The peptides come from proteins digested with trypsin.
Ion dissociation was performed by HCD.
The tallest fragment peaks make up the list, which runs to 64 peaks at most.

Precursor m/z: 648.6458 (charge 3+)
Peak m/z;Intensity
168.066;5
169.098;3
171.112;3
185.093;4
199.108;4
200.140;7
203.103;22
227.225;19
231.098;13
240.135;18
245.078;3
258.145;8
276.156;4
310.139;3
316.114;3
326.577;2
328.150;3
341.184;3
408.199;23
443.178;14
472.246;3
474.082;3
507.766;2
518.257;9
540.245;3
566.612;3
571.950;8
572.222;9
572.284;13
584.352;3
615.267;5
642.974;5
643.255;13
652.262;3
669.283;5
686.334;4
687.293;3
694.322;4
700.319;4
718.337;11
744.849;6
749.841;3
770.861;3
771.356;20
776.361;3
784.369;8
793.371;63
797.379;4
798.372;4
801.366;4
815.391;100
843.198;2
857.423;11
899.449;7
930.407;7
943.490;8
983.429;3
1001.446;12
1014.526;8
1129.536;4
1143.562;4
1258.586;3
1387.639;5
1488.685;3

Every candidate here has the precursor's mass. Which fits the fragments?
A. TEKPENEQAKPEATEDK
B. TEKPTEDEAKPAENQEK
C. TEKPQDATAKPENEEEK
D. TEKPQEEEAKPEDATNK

Answer B: TEKPTEDEAKPAENQEK. Tally of matched b and y ions: 5 for A, 25 for B, 7 for C and 5 for D.

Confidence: almost certain, 99%
Labelled peaks:
ion	m/z
internal PA	169.098
internal PT-CO	171.112
internal PT	199.108
internal AK	200.140
a2	203.103
b2	231.098
internal ED	245.078
y2-H2O	258.145
y2	276.156
internal PTE-H2O	310.139
internal DEA	316.114
internal PTE	328.150
b3-H2O	341.184
y7²⁺	408.199
internal PTED	443.178
y8²⁺	472.246
y9²⁺	507.766
y4	518.257
internal PAENQ	540.245
y15³⁺	571.950
internal PTEDE	572.222
y10²⁺	572.284
precursor-NH3³⁺	642.974
internal PTEDEA	643.255
internal PAENQE	669.283
b6	686.334
y12²⁺	694.322
y6	718.337
y13²⁺	744.849
b14²⁺	770.861
y14-H2O²⁺	784.369
y14²⁺	793.371
y7-H2O	797.379
y7-NH3	798.372
b7	801.366
y7	815.391
y15²⁺	857.423
b8	930.407
y8	943.490
b9-H2O	983.429
b9	1001.446
y9	1014.526
b10	1129.536
y10	1143.562
y11	1258.586
y12	1387.639
y13	1488.685